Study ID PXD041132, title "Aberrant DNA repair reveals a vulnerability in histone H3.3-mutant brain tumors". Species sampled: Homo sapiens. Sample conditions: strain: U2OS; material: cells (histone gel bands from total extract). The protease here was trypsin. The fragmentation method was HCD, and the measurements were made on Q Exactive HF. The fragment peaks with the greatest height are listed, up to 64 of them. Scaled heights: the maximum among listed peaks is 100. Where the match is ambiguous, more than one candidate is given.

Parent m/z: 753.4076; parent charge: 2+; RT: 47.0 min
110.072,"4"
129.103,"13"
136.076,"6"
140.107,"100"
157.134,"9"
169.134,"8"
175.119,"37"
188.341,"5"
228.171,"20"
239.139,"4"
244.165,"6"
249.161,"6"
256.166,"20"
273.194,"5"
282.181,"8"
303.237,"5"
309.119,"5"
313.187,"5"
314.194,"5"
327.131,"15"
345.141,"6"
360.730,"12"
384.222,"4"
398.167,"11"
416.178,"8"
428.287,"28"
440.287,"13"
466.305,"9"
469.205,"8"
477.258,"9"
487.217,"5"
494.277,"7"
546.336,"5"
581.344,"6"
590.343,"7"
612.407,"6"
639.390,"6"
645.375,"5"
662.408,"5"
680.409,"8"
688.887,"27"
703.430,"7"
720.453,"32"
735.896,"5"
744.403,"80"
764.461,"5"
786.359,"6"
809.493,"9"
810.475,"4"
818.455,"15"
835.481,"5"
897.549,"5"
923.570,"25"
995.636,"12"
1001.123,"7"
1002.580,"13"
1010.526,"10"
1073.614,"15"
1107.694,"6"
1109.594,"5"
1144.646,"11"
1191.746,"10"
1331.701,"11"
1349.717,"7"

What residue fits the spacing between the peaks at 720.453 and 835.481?
The gap comes to 115.028. The residue that fits is aspartate (D), residue mass 115.027.

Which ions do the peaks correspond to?
175.12 (y1 +R) | 720.45 (y5) | 835.48 (y6 +D) | 581.34 (y9(2+) +AAK(+56.03)) | 645.38 (y10(2+) +Q) | 688.89 (y11(2+) +S) | 345.14 (b3 +ESQ) | 416.18 (b4 +A) | 487.22 (b5 +A) | 786.36 (b7 +K(+56.03)D) | 1331.70 (b11) | 314.19 (y2-NH3) | 477.26 (y3-NH3) | 590.34 (y4-NH3) | 703.43 (y5-NH3) | 818.46 (y6-NH3) | 1002.58 (y7-NH3) | 1073.61 (y8-NH3) | 1144.65 (y9-NH3) | 327.13 (b3-H2O) | 398.17 (b4-H2O) | 469.21 (b5-H2O) | 744.40 (parent-H2O(2+)) | 228.17 (int(AK(+56.03)-CO)) | 256.17 (int(AK(+56.03))) | 136.08 (imm. Y)

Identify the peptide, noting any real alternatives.
ESQAAK(+56.03)DLLYRR (90%)

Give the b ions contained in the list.
b3, b4, b5, b7 and b11.

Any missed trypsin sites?
Cleavage did not occur after R11; the total is 1.

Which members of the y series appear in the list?
y1, y5, y6, y9, y10 and y11.